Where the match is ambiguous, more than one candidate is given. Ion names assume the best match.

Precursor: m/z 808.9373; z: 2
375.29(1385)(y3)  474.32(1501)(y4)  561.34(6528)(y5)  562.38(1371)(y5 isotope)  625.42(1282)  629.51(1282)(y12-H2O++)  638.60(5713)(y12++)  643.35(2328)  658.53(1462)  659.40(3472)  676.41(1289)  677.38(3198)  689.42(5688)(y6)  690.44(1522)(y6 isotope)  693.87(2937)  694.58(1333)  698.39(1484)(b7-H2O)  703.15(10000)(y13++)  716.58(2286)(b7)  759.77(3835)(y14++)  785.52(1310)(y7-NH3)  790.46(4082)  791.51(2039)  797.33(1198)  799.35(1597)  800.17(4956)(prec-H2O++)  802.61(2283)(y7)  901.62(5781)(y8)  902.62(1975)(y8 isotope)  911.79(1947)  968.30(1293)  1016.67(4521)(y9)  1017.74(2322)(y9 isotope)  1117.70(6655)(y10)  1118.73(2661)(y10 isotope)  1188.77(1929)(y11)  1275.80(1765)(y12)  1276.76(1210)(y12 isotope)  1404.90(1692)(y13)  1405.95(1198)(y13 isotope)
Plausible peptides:
1. VLESATDVLKSVAER 0.90
PTMs: none
Formula: C69H121N19O25
Error: -11.2 ppm
Backbone bonds with an ion: 12 of 14
Protein's organism: Bacillus subtilis
Specificity: one end was not made by the enzyme
Order not shown by the fragments: A13-R15

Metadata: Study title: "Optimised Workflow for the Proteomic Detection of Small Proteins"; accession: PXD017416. Material from Bacillus subtilis subsp. subtilis str. 168 was analysed. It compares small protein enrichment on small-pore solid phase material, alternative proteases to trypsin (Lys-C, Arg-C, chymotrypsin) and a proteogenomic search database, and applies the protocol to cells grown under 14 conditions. Conditions of this sample: strain: 168 trp+; material: cells (intracellular proteins); extract: Arg-C digest; method: LTQ Orbitrap Elite, CID. Protease used: trypsin. The spectra were recorded with CID fragmentation. The fragment scans are low resolution (about ±0.5 m/z).